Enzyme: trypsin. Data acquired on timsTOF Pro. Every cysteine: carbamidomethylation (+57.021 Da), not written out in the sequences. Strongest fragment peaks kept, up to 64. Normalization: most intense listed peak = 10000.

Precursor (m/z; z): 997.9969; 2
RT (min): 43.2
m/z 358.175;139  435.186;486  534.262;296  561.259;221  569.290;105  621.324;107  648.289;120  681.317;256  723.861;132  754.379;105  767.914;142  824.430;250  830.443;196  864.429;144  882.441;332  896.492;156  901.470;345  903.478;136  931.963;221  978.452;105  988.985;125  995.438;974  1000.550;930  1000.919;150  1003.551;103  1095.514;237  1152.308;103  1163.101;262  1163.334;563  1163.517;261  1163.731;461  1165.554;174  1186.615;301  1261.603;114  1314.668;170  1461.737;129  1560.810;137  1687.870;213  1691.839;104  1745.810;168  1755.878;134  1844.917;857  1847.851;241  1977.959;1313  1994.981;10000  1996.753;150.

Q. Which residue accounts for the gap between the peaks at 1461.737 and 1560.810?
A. Gap of 99.073 observed, consistent with residue mass 99.068 for valine (V).

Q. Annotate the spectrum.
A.
y5 435.186
y6 +V 534.262
y7 +F 681.317
y10 +GEQ 995.438
y12 +AV 1165.554
b7 830.443
b8 +A 901.470
b9 +V 1000.550
b11 +GE 1186.615
b12 +Q 1314.668
b13 +F 1461.737
b14 +V 1560.810
b15^2 +S 824.430
b18^2 +GSA 931.963
y13-NH3 1261.603
b18-H2O 1844.917
precursor-H2O^2 988.985
precursor 1994.981

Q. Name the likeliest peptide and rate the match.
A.
- TKPEFNLAVGEQFVSGSAN: firm

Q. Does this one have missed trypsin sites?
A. No missed sites.